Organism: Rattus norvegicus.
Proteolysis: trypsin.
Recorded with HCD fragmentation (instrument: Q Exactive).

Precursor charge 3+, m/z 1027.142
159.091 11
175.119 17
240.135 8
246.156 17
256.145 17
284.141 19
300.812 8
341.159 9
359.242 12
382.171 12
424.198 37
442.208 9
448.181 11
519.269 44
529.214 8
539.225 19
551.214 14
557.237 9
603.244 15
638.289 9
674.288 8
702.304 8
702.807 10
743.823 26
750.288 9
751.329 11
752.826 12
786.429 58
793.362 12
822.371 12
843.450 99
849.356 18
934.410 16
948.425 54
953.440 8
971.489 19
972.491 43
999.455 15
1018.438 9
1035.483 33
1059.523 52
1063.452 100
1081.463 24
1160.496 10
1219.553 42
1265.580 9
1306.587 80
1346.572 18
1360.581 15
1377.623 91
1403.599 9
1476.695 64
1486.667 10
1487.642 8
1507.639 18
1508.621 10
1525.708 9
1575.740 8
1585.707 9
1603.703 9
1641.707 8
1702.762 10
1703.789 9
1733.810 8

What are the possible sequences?
ASYGHSM(ox)VVDPWGTVVASC(cam)SEGPGLC(cam)LAR, 99%

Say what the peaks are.
y1 = 175.119, y2 = 246.156, y3 = 359.242, y4 = 519.269, y7 = 786.429, y8 = 843.450, y9 = 972.491, y10 = 1059.523, y11 = 1219.553, y12 = 1306.587, y13 = 1377.623, y14 = 1476.695, y15 = 1575.740, y17 = 1733.810, b6 = 603.244, b7 = 750.288, b8 = 849.356, b9 = 948.425, b10 = 1063.452, b11 = 1160.496, b12 = 1346.572, b13 = 1403.599, b13 2+ = 702.304, b14 2+ = 752.826, b15 = 1603.703, b16 = 1702.762, y13-NH3 = 1360.581, b10-CH4SO = 999.455, b14-H2O 2+ = 743.823, b15-H2O = 1585.707, b15-H2O 2+ = 793.362, int. PW-CO = 256.145, int. PW = 284.141, int. PWG = 341.159, int. PWGT = 442.208, immonium W = 159.091, b13 2+ isotope = 702.807

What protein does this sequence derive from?
Deaminated glutathione amidase (Nit1, Q7TQ94), residues 268 to 296.

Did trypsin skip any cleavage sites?
It has none.